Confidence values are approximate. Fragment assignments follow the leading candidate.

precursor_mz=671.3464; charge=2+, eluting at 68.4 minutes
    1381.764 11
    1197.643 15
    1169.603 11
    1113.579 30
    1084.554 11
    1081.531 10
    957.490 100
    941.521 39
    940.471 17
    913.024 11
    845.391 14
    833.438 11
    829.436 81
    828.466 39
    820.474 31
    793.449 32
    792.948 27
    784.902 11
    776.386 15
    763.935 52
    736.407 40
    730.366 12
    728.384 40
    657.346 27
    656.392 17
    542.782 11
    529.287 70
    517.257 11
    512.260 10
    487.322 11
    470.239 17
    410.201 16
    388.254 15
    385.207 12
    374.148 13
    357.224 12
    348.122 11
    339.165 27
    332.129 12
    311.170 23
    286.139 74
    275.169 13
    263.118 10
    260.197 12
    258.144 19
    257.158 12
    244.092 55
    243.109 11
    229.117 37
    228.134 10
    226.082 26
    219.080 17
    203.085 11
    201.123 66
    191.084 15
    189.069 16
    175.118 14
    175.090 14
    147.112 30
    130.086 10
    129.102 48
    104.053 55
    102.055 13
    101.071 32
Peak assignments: 101.071: Imm-Q; 175.118: y1; 201.123: a2; 229.117: b2; 258.144: a3; 286.139: b3; 385.207: b4; 470.239: y8-18^2+; 512.260: y4-17; 529.287: y4; 657.346: y5; 728.384: y6; 829.436: y7; 940.471: y8-17; 957.490: y8; 1113.579: y10
Putative IDs:
#1 DIGVQTAQPWAR [almost certain, 99%]
PTMs: none | Calculated mass: 1340.6837 Da | Explained intensity: 40% | Cleavages seen: 8 of 11 | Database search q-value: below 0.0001 | From protein: Methionine aminopeptidase (map, A0AB37MCM7) | Organism: Bacteroides intestinalis | Precursor neutral mass: 1340.678 Da | Order not shown by the fragments: D1-I2, P9-A11
Probably co-isolated: M[Oxidation]AELGTQLAHVDGGVPNMR (3+), giving 219.080: b2; 348.122: b3; 517.257: y4; 730.366: y7; 845.391: y8

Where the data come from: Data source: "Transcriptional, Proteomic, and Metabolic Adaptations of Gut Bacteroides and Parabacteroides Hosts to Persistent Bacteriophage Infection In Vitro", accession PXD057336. Digestion enzyme: trypsin. Spectra were recorded on Orbitrap Exploris 480 using HCD fragmentation.